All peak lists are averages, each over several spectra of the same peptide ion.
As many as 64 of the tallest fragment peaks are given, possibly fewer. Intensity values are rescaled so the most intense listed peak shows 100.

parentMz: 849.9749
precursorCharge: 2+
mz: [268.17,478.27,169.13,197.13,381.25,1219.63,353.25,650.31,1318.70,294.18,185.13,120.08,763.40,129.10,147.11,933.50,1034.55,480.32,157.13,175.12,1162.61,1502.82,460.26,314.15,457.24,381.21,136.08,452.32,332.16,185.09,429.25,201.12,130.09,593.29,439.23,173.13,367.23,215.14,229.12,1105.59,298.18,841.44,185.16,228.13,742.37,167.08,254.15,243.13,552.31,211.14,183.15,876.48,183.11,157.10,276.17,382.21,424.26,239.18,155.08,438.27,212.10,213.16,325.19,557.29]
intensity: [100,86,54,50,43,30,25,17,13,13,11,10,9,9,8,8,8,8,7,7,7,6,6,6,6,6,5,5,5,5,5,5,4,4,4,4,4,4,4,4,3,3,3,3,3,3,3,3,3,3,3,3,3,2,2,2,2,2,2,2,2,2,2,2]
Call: PVALVGGATGLIGDPSFK (confidence 99%)
Bonds covered: 16 of 17
Organism: Escherichia coli
Residues the ladder does not order: P1-V2
Peak labels: y1+ 147.11 | y2+ 294.18 | y3+ 381.21 | y4+ 478.27 | y5+ 593.29 | y6+ 650.31 | y7+ 763.40 | y8+ 876.48 | y9+ 933.50 | y10+ 1034.55 | y11+ 1105.59 | y12+ 1162.61 | y13+ 1219.63 | y16+ 1502.82 | b2+ 197.13 | b3+ 268.17 | b4+ 381.25 | b5+ 480.32 | y1-H2O+ 129.10 | y1-NH3+ 130.09 | y2-H2O+ 276.17 | y4-H2O+ 460.26 | a2+ 169.13 | a4+ 353.25 | a5+ 452.32 | int VG 157.10 | int AL-CO 157.13 | int PS-H2O 167.08 | int PS 185.09 | int AL 185.13 | int LV-CO 185.16 | int LV 213.16 | int PSF-H2O 314.15 | int PSF 332.16 | imm F 120.08 | y3+ isotope 382.21

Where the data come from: This sample is of Escherichia coli origin. The fragmentation method was HCD.